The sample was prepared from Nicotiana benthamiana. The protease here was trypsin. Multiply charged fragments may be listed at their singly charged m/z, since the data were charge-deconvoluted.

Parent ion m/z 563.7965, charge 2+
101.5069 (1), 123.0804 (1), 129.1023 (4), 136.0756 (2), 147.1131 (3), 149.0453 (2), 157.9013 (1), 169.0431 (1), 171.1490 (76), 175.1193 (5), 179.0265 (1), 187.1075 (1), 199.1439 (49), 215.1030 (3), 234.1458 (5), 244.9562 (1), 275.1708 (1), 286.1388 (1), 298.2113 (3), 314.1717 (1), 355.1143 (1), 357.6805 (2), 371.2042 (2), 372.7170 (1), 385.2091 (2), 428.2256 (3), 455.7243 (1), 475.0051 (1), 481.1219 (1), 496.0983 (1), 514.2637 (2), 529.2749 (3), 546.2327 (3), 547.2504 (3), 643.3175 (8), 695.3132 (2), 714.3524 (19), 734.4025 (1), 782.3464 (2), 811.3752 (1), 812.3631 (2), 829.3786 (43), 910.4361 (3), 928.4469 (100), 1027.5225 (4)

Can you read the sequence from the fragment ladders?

The precursor's neutral mass is 1125.578 Da, given m/z 563.7965 and charge 2+.

y series (read from the C-terminus; start 19.018, water plus a proton):
y1 147.1131: +128.0953 = K
y2 234.1458: +87.0327 = S
y3 371.2042: +137.0584 = H
y4 428.2256: +57.0214 = G
y5 529.2749: +101.0493 = T
y6 643.3175: +114.0426 = N
y7 714.3524: +71.0349 = A
y8 829.3786: +115.0262 = D
y9 928.4469: +99.0683 = V
y10 1027.5225: +99.0756 = V
Step from the final y ion to the whole peptide (MH+): 99.06 = V

b ladder (N-terminus first), start = proton (1.007):
b2 199.1439: +198.1366 = maybe V + V
b3 298.2113: +99.0674 = V

Sequence matched: VVVDANTGHSK (theoretical mass 1125.578 Da).

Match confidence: 99%
Ion assignments: 129.1023 y1-18; 147.1131 y1; 171.1490 a2; 187.1075 internal VD-28; 199.1439 b2; 215.1030 internal VD; 234.1458 y2; 286.1388 internal VDA; 298.2113 b3; 314.1717 internal VVD; 357.6805 y7(2+); 371.2042 y3; 385.2091 internal VVDA; 428.2256 y4; 455.7243 y9-18(2+); 514.2637 y10(2+); 529.2749 y5; 643.3175 y6; 714.3524 y7; 811.3752 y8-18; 812.3631 y8-17; 829.3786 y8; 910.4361 y9-18; 928.4469 y9; 1027.5225 y10